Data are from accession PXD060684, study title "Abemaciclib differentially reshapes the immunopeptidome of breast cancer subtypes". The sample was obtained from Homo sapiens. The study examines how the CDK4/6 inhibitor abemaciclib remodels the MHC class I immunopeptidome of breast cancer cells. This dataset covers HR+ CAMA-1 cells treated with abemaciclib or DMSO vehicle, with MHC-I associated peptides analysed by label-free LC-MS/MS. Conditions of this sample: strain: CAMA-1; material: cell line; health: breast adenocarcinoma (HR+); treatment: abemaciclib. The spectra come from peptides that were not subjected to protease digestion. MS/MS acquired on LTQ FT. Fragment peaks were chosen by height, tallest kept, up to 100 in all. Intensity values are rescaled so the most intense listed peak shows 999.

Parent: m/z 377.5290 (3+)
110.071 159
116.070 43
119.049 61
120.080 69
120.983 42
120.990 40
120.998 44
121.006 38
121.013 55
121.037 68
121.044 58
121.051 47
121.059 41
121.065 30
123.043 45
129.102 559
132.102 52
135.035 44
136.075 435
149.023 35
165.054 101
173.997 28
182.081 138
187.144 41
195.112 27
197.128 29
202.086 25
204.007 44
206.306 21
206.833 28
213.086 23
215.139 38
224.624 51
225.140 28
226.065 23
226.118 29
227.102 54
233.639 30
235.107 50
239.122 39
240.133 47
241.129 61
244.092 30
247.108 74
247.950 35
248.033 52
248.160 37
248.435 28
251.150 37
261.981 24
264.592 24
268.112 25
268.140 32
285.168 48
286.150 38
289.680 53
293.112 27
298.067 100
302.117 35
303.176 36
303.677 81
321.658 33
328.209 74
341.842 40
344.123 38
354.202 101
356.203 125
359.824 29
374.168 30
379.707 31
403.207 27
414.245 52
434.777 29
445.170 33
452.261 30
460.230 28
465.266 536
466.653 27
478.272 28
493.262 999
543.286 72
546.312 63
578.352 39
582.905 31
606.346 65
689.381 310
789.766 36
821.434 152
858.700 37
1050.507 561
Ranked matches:
#1 RQAHLTNQY: 0.99
Mods: none | Chemical formula: C48H75N17O15 | Calculated mass: 1129.5629 Da | Precursor mass error: +2.0 ppm | From protein: Polyadenylate-binding protein 1 (PABPC1, P11940) | Protein positions: 374-382 | Protein's organism: Homo sapiens | Observed mass: 1129.565 Da
Identified fragments: 110.071 [imm H], 136.075 [imm Y], 182.081 [y(1)+], 268.140 [b(2)-NH3+], 285.168 [b(2)+], 293.112 [y(2)-NH3+], 303.677 [b(5)++], 328.209 [a(3)+], 354.202 [b(6)++], 356.203 [b(3)+], 465.266 [a(4)+], 493.262 [b(4)+], 578.352 [a(5)+], 606.346 [b(5)+], 689.381 [b(6)-H2O+], 821.434 [b(7)+]